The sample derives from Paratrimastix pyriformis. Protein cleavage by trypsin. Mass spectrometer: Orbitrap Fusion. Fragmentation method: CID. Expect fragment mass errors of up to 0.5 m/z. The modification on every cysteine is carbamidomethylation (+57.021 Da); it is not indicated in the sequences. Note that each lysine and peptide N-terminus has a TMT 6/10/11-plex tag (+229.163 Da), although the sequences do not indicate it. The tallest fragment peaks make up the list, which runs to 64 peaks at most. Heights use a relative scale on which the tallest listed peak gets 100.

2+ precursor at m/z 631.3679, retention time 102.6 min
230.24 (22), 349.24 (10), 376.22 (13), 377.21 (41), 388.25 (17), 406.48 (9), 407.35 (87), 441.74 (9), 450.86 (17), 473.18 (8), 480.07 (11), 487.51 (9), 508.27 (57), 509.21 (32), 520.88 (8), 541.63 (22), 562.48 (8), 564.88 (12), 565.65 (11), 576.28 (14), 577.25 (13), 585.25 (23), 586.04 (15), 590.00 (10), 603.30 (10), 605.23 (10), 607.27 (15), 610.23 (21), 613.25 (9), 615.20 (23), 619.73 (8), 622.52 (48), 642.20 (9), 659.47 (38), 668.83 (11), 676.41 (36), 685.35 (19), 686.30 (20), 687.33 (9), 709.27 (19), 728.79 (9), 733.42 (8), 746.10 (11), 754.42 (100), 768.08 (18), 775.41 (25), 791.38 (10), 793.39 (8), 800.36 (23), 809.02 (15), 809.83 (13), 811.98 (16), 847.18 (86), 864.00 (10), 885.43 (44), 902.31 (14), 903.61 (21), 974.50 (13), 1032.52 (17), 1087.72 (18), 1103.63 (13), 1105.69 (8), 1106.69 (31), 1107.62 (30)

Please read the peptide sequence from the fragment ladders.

Precursor m/z = 631.3679, charge = 2+, neutral mass = 1260.721 Da.

b series (read from the N-terminus; start 1.007, a proton):
b1 377.21: +376.20 = F with the terminal +229.16
b2 508.27: +131.06 = M
b3 605.23: +96.96 = P
b4 676.41: +71.18 = A
b5 775.41: +99.00 = V
b6 903.61: +128.20 = Q
b7 974.50: +70.89 = A
b8 1087.72: +113.22 = L/I
Interval from the last b ion to the full peptide (MH+ less H2O): 156.00 = R

FMPAVQALR matches; calculated mass 1260.722 Da. The ladders do not distinguish L from I.

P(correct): 99%
Peak labels:
y(7)+ 754.42
y(8)+ 885.43
b(1)+ 377.21
b(2)+ 508.27
b(3)+ 605.23
b(4)+ 676.41
b(5)+ 775.41
b(6)+ 903.61
b(7)+ 974.50
b(8)+ 1087.72
a(1)+ 349.24
p-H2O++ 622.52